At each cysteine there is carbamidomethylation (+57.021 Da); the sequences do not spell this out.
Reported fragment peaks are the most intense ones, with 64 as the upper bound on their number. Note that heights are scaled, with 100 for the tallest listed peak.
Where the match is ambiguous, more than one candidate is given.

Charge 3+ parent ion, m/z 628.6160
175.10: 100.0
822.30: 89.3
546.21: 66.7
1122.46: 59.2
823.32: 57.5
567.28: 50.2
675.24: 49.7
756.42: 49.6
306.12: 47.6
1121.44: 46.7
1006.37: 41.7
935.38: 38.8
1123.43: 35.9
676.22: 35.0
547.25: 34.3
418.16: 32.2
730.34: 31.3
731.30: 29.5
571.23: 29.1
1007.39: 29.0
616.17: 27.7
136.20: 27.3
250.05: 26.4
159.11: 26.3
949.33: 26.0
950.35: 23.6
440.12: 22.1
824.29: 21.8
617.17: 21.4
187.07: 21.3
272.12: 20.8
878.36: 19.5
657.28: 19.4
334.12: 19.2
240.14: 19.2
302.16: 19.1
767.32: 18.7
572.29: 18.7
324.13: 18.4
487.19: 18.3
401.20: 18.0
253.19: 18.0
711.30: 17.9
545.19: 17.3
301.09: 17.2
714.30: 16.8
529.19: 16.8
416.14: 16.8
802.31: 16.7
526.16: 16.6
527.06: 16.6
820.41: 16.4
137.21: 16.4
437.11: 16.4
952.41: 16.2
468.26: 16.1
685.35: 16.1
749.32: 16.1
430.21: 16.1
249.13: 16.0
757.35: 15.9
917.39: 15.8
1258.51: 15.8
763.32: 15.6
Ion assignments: 175.10 is y1 +R, 418.16 is y3 +QD, 546.21 is y4 +Q, 675.24 is y5 +E, 822.30 is y6 +F, 935.38 is y7 +L, 468.26 is y7++, 1006.37 is y8 +A, 1121.44 is y9 +D, 1258.51 is y10 +H, 711.30 is y11++ +Y, 334.12 is b2 +FW, 763.32 is b5 +EYH, 878.36 is b6 +D, 440.12 is b6++, 949.33 is b7 +A, 272.12 is y2-H2O, 529.19 is y4-NH3, 657.28 is y5-H2O, 917.39 is y7-H2O, 306.12 is a2, 159.11 is imm(W), 823.32 is y6 iso1, 1007.39 is y8 iso1
Hits:
* FWEYHDALFEQQDR (prob. 0.99)
Matched intensity: 48%; Bonds covered: 11 of 13; Neutral mass: 1882.826 Da; Stretches of unproven order: F1-W2, Q12-D13

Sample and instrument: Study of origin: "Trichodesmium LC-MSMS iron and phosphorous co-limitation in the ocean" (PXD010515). The sample was sourced from Trichodesmium erythraeum IMS101. Sample conditions: strain: IMS101. enzyme=trypsin. Data acquired on Orbitrap Fusion. Fragment m/z values are accurate only to about 0.5.